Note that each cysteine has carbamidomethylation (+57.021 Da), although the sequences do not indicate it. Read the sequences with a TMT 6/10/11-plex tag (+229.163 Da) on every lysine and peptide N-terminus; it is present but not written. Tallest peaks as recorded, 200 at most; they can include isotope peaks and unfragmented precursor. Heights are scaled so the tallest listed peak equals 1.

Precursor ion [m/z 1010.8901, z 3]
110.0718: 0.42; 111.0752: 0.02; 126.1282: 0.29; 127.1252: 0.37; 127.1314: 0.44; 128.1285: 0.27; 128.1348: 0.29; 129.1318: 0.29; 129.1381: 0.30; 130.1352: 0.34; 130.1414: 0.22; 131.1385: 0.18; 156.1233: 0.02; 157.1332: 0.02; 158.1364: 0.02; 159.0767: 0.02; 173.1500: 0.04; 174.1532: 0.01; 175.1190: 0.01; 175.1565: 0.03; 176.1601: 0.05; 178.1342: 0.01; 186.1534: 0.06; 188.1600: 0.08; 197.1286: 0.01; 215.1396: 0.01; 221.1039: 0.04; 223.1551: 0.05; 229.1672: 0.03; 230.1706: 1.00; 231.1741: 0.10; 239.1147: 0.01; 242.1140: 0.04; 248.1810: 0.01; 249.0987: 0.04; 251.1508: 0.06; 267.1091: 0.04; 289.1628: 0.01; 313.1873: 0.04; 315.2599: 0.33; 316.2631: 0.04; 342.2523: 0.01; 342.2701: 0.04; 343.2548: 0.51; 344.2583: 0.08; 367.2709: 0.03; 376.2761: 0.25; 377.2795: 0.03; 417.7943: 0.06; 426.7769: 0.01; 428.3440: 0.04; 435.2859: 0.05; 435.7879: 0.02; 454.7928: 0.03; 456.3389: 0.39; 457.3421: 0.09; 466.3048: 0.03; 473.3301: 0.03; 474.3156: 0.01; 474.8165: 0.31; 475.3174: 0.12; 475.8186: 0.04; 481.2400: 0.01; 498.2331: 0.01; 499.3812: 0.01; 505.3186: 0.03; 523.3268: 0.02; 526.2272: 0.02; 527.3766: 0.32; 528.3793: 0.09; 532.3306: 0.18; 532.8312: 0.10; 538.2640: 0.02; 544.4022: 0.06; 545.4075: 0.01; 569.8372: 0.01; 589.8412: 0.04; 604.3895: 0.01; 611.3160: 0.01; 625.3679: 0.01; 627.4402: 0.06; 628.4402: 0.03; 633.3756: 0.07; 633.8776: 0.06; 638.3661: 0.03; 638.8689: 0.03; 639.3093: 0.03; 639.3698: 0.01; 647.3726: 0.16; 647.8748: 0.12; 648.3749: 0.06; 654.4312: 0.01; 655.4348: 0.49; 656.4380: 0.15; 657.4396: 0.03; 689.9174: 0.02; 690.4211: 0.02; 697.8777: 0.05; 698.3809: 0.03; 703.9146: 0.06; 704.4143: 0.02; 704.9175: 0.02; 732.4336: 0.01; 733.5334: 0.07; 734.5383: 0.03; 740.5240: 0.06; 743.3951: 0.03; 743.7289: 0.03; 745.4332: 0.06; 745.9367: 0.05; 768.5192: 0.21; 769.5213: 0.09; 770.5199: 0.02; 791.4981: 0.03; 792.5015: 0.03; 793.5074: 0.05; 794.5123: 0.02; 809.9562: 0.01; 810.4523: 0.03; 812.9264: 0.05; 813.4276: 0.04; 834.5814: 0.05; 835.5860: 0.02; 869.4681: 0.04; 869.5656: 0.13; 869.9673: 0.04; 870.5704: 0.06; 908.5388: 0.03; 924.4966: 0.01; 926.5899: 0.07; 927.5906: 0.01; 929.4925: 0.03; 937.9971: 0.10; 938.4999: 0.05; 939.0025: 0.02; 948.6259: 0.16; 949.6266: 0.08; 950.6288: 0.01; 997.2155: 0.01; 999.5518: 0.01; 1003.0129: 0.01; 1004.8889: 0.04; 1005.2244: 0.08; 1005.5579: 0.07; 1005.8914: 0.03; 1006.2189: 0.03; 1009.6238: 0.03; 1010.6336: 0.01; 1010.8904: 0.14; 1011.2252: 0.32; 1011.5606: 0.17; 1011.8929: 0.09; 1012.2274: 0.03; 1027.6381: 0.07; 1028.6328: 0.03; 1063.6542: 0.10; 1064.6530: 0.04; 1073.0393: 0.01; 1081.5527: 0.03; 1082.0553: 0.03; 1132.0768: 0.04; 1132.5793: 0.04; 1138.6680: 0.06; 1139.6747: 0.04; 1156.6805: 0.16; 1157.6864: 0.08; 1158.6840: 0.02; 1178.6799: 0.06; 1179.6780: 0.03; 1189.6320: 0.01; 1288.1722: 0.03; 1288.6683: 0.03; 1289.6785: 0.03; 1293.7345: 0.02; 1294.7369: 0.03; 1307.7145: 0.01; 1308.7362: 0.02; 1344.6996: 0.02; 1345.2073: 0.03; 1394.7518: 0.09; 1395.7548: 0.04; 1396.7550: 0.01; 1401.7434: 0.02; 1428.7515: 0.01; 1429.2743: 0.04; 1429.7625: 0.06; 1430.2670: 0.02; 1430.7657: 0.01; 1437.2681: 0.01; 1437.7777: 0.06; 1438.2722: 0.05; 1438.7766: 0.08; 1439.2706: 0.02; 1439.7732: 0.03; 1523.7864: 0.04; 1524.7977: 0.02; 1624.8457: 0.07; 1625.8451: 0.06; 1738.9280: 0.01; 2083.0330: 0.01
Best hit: ILAQITGTEHLTESEN[+0.9840]DNTKK - 99%
Mods: deamidation on N16; Formula: C122[13C]12H223N30[15N]3O45; Error: -0.2 ppm; Share of listed intensity explained: 87%; Source protein: PDZ and LIM domain protein 5 (Pdlim5, Q8CI51); Residues: 285-305; Taxon: Mus musculus
Peak assignments: 376.2761 [y1+], 733.5334 [y2+], 367.2709 [y2++], 834.5814 [y3+], 417.7943 [y3++], 948.6259 [y4+], 474.8165 [y4++], 1063.6542 [y5+], 532.3306 [y5++], 1178.6799 [y6+], 589.8412 [y6++], 1307.7145 [y7+], 1394.7518 [y8+], 697.8777 [y8++], 1523.7864 [y9+], 1624.8457 [y10+], 812.9264 [y10++], 869.4681 [y11++], 937.9971 [y12++], 1081.5527 [y15++], 1132.0768 [y16++], 1288.1722 [y19++], 1344.6996 [y20++], 343.2548 [b1+], 456.3389 [b2+], 527.3766 [b3+], 655.4348 [b4+], 768.5192 [b5+], 869.5656 [b6+], 926.5899 [b7+], 1027.6381 [b8+], 1156.6805 [b9+], 1293.7345 [b10+], 647.3726 [b10++], 703.9146 [b11++], 2083.0330 [b17+], 466.3048 [y4-NH3++], 523.3268 [y5-H2O++], 929.4925 [y12-NH3++], 1073.0393 [y15-NH3++], 1138.6680 [b9-H2O+], 638.3661 [b10-H2O++], 745.4332 [b12-H2O++], 809.9562 [b13-H2O++], 810.4523 [b13-NH3++], 315.2599 [a1+], 428.3440 [a2+], 499.3812 [a3+], 627.4402 [a4+], 740.5240 [a5+], 1004.8889 [prec-H2O+++], 1010.8904 [prec+++], 159.0767 [internal TG], 197.1286 [internal IT-H2O], 215.1396 [internal IT], 223.1551 [internal HL-CO], 239.1147 [internal EH-CO], 249.0987 [internal EH-H2O], 251.1508 [internal HL], 267.1091 [internal EH], 313.1873 [internal LAQ], 481.2400 [internal TEHL], 110.0718 [immonium H], 230.1706 [tag ion], 126.1282 [tag reporter], 127.1252 [tag reporter], 127.1314 [tag reporter], 128.1285 [tag reporter], 128.1348 [tag reporter], 129.1318 [tag reporter], 129.1381 [tag reporter], 130.1352 [tag reporter], 130.1414 [tag reporter], 131.1385 [tag reporter], 111.0752 [immonium H isotope], 231.1741 [tag ion isotope], 316.2631 [a1+ isotope], 344.2583 [b1+ isotope], 377.2795 [y1+ isotope], 457.3421 [b2+ isotope], 475.3174 [y4++ isotope], 475.8186 [y4++ 2nd isotope], 528.3793 [b3+ isotope], 532.8312 [y5++ isotope], 628.4402 [a4+ isotope], 638.8689 [b10-H2O++ isotope], 639.3698 [b10-H2O++ 2nd isotope], 647.8748 [b10++ isotope], 648.3749 [b10++ 2nd isotope], 656.4380 [b4+ isotope], 657.4396 [b4+ 2nd isotope], 698.3809 [y8++ isotope], 704.4143 [b11++ isotope], 704.9175 [b11++ 2nd isotope], 734.5383 [y2+ isotope], 745.9367 [b12-H2O++ isotope], 769.5213 [b5+ isotope], 770.5199 [b5+ 2nd isotope], 813.4276 [y10++ isotope], 835.5860 [y3+ isotope], 869.9673 [y11++ isotope], 870.5704 [b6+ isotope], 927.5906 [b7+ isotope], 938.4999 [y12++ isotope], 939.0025 [y12++ 2nd isotope], 949.6266 [y4+ isotope], 950.6288 [y4+ 2nd isotope], 1005.2244 [prec-H2O+++ isotope], 1005.5579 [prec-H2O+++ 2nd isotope], 1005.8914 [prec-H2O+++ 3rd isotope], 1011.2252 [prec+++ isotope], 1011.5606 [prec+++ 2nd isotope], 1011.8929 [prec+++ 3rd isotope], 1028.6328 [b8+ isotope], 1064.6530 [y5+ isotope], 1082.0553 [y15++ isotope], 1132.5793 [y16++ isotope], 1139.6747 [b9-H2O+ isotope], 1157.6864 [b9+ isotope], 1158.6840 [b9+ 2nd isotope], 1179.6780 [y6+ isotope], 1288.6683 [y19++ isotope], 1294.7369 [b10+ isotope], 1345.2073 [y20++ isotope], 1395.7548 [y8+ isotope], 1396.7550 [y8+ 2nd isotope], 1524.7977 [y9+ isotope], 1625.8451 [y10+ isotope]

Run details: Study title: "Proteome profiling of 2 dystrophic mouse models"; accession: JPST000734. Material from Mus musculus was analysed. Experimental condition: strain: C57BL/6 background; material: tibialis anterior muscle; health: mixed: healthy and Duchenne muscular dystrophy models; time: 16 weeks of age; multiplexed genotypes: wild type, mdx, mdx52 (3 mice each); fraction: IEF fraction 54. The digesting enzyme was trypsin. Spectra were acquired by HCD fragmentation; the instrument was Q Exactive.